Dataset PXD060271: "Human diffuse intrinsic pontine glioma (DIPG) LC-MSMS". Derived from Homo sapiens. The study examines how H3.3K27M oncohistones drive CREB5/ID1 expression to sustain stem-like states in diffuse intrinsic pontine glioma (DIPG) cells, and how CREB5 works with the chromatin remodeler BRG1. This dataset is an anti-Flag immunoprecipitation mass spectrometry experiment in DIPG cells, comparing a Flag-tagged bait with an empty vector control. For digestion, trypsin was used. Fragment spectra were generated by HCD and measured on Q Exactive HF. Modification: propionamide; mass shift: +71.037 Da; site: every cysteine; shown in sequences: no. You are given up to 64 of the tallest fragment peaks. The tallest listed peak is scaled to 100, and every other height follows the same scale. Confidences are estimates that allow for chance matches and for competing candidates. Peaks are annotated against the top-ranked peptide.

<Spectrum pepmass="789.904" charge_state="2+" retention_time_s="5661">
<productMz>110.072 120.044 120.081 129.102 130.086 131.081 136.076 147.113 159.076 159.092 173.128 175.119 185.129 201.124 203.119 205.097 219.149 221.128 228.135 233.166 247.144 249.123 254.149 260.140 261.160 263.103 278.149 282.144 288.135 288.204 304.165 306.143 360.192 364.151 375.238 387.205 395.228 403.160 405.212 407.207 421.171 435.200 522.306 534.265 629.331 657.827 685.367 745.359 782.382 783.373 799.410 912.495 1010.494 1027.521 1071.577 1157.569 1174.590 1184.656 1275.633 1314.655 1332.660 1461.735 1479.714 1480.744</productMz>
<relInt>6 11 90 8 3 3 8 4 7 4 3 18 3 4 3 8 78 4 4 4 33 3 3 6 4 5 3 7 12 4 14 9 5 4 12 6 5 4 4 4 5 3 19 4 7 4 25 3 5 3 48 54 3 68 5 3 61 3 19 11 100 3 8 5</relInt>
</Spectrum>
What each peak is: 1332.660 y_11, 120.081 imm(F), 219.149 a_2, 1027.521 y_8, 1174.590 y_9, 912.495 y_7, 799.410 y_6, 247.144 b_2, 685.367 y_5, 1275.633 y_10, 522.306 y_4, 175.119 y_1, 304.165 b_3, 375.238 y_3, 288.135 int FGT-H2O, 1314.655 y_11-H2O, 306.143 int FGT, 136.076 imm(Y), 205.097 int FG, 159.076 int GT, 387.205 b_4-H2O, 421.171 int GTFD, 263.103 int FD, 782.382 y_6-NH3, 221.128 int TF-CO, 288.204 y_2, 201.124 int SL, 228.135 int LN, 657.827 y_11-H2O++, 405.212 b_4, 364.151 int TFD, 173.128 int SL-CO, 1010.494 y_8-NH3, 131.081 int GT-CO, 249.123 int TF, 1157.569 y_9-NH3
Best match: VFGTFDLNYFSLR
Certainty: almost certain, 99%
Mods: none | Molecular formula: C76H107N17O20 | Monoisotopic mass: 1577.7878 Da | Bond coverage: 11 of 12 | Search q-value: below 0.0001 | Measured neutral mass: 1577.793 Da | Residues the ladder does not order: V1-F2